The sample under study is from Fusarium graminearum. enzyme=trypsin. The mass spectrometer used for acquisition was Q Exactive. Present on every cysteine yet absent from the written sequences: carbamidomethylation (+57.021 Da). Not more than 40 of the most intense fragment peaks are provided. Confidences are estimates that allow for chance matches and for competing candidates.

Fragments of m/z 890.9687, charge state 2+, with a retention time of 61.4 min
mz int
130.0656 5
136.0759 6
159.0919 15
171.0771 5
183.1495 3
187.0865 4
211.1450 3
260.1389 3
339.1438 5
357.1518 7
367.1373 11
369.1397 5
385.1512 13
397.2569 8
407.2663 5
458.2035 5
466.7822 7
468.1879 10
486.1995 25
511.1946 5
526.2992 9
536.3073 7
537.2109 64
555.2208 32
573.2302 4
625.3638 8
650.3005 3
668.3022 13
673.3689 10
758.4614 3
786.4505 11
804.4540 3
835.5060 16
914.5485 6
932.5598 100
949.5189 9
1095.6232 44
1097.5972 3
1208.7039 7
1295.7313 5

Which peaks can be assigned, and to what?
  136.08 imm(Y)
  159.09 imm(W)
  171.08 a2
  183.15 internal PL-28
  211.15 internal PL
  357.15 a3
  367.14 b3-18
  385.15 b3
  397.26 y3
  407.27 internal PPLV
  458.20 a4
  466.78 y8^2
  468.19 b4-18
  486.20 b4
  526.30 y4
  536.31 internal PPLVE
  555.22 b5-18
  573.23 b5
  625.36 y5
  668.30 b6-18
  673.37 internal PPLVEH
  835.51 y7
  914.55 y8-18
  932.56 y8
  1095.62 y9
  1208.70 y10
  1295.73 y11

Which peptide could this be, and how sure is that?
{"[Gln->pyro-Glu]-QSWTSIYPPLVEHLK": 0.99}

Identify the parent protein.
Pre-rRNA-processing protein PNO1 (PNO1, Q4IN63, Gibberella zeae), residues 93 to 107.

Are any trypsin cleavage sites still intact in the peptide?
Missed cleavages: none.

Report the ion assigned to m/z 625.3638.
The ion at m/z 625.3638 is y5, corresponding to the last 5 residues (VEHLK), charge 1+.